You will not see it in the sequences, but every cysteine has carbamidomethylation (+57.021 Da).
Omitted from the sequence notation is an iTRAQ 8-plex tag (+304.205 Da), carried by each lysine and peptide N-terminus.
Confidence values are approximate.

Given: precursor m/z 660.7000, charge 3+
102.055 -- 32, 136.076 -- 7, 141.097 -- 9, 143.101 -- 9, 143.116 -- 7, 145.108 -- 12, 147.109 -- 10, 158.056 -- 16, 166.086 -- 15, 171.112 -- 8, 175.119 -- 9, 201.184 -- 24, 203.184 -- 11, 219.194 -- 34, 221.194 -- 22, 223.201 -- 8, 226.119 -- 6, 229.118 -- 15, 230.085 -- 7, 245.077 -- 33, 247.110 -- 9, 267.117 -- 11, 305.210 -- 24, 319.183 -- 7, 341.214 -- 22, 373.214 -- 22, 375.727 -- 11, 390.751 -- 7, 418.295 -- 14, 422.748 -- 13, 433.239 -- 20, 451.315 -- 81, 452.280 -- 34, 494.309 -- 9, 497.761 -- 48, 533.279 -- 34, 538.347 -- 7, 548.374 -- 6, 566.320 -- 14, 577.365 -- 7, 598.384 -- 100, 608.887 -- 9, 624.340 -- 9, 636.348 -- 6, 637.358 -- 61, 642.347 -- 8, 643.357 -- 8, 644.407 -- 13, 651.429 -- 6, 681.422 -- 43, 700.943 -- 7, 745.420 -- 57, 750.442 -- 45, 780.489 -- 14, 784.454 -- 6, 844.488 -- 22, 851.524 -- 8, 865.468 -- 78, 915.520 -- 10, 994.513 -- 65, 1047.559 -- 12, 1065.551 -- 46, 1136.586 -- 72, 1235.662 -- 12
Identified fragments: imm(E) (102.055) | int(AV-CO) (143.116) | int(AV) (171.112) | int(LD) (229.118) | int(DE) (245.077) | int(VM(ox)) (247.110) | intact tag (305.210) | y3-CH4SO²⁺ (341.214) | y3²⁺ (373.214) | y4-CH4SO²⁺ (390.751) | y4²⁺ (422.748) | y1 (451.315) | b1 (452.280) | b3 (566.320) | y2 (598.384) | b4 (637.358) | y3-CH4SO (681.422) | y3 (745.420) | b5 (750.442) | y4-CH4SO (780.489) | y4 (844.488) | y5-CH4SO (851.524) | b6 (865.468) | y5 (915.520) | b7 (994.513) | b8 (1065.551) | b9 (1136.586) | b10 (1235.662)
Match: FGGALDEAAVM(ox)FK
Confidence: 99%
Formula: C76[13C]14H142N20[15N]2O25S; Calculated monoisotopic mass: 1979.0648 Da; Matched intensity: 68%; Bond coverage: 11 of 12; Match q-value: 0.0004; Protein's organism: Phaeodactylum tricornutum; Observed mass: 1979.078 Da; Residues the ladder does not order: none

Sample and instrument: The sample was taken from Phaeodactylum tricornutum. Conditions of this sample: material: cells. Proteolytic enzyme: trypsin. The instrument in this experiment was LTQ Orbitrap Velos.